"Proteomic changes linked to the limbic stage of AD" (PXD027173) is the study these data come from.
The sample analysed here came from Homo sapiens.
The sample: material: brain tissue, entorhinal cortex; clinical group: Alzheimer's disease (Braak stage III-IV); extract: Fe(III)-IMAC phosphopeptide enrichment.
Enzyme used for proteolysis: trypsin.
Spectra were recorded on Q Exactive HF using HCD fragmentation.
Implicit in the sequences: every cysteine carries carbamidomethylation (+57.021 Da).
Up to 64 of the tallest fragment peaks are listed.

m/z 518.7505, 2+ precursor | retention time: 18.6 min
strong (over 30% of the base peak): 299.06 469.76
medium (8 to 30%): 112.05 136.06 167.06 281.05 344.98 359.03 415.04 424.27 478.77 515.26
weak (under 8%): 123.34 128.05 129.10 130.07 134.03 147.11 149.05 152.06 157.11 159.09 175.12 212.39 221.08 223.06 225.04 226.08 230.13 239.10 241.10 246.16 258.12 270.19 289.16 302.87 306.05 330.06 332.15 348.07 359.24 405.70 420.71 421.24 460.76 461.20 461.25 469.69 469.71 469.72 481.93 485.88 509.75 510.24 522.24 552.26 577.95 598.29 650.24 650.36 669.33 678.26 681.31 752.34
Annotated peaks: y1 +R = 175.12; y3 +GG = 289.16; y5 +PE = 515.26; b2 +RL = 270.19; b4 +AT(ph) = 522.24; y1-18 = 157.11; y6-98 = 598.29; y6-18 = 678.26; y7-98 = 669.33; b4-98 = 424.27; b6-98 = 650.36; p-98^2 = 469.76; p-18^2 = 509.75; p-17^2 = 510.24
Proposed sequence: RLAT(ph)PEGGR [0.99]
PTMs: phosphorylation on T4; Chemical formula: C39H70N15O16P; Monoisotopic mass: 1035.4863 Da; Precursor error: +0.2 ppm; Bond coverage: 4 of 8; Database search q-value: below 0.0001; Protein: Adhesion G protein-coupled receptor A1 (ADGRA1, Q86SQ6); Protein positions: 220-228; Protein's organism: Homo sapiens; Order not shown by the fragments: R1-L2, A3-T4, P5-E6